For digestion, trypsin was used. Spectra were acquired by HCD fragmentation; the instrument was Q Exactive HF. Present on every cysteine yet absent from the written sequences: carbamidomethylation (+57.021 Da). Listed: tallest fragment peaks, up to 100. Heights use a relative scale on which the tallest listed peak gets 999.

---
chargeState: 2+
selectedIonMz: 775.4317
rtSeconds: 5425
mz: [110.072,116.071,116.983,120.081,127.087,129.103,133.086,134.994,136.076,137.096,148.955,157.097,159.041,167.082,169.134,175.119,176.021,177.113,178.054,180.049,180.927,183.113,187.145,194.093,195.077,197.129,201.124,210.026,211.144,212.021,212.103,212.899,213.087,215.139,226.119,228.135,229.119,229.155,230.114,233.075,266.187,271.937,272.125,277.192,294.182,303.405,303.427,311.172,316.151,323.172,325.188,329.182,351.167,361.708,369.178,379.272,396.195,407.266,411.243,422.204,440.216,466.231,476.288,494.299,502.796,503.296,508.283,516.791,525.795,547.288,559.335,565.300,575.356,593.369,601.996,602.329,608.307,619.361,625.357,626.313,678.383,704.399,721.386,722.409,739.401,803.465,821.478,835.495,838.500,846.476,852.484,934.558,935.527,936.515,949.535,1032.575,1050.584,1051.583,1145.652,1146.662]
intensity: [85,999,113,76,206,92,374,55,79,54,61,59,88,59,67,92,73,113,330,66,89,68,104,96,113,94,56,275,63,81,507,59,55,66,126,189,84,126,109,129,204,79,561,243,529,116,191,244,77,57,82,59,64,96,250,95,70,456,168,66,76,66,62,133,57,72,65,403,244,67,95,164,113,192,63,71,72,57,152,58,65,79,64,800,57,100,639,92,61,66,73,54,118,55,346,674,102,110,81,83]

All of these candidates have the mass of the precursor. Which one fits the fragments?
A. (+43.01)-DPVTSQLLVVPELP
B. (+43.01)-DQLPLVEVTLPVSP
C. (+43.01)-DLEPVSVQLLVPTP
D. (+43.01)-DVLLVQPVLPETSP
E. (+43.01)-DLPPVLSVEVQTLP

Candidate E: (+43.01)-DLPPVLSVEVQTLP. Looking at matched b and y ions, we get 3 for A, 2 for B, 3 for C, 2 for D and 8 for E.

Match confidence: 85%
Annotation: 116.07 = y1 +P, 229.16 = y2 +L, 159.04 = b1 +(+43.01)-D, 272.13 = b2 +L, 369.18 = b3 +P, 466.23 = b4 +P, 565.30 = b5 +V, 678.38 = b6 +L, 211.14 = y2-H2O, 351.17 = b3-H2O, 547.29 = b5-H2O, 846.48 = b8-H2O